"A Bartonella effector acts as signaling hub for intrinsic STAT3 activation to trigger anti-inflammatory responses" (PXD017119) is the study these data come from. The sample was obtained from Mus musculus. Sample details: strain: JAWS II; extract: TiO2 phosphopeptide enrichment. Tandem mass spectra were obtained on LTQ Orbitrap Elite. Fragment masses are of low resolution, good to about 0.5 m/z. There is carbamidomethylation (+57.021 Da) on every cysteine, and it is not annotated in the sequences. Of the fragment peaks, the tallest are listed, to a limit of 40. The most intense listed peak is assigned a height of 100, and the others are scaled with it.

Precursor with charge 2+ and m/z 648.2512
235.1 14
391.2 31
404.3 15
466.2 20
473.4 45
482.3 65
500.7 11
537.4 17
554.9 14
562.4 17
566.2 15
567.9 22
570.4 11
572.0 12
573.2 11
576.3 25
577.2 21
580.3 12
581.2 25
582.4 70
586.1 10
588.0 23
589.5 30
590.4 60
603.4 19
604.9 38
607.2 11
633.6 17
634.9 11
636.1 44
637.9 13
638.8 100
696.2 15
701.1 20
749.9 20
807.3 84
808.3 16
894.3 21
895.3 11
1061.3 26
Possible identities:
- SFS[Phospho]SPEDYQR, moderate, 80%
- SFSS[Phospho]PEDYQR, very weak, 20%
Localization is not certain.
From protein: RNA-binding protein 7 (Rbm7, Q9CQT2) | Position in protein: 134-143
Matched peaks under the best match:
- y3, 466.2
- y4, 581.2
- y6, 807.3
- y6 2+, 404.3
- y7, 894.3
- y8, 1061.3
- y9 2+, 604.9
- b2, 235.1
- b5, 586.1
- y8-H3PO4 2+, 482.3
- b4-H3PO4, 391.2
- prec-H2O 2+, 638.8
- y6 isotope, 808.3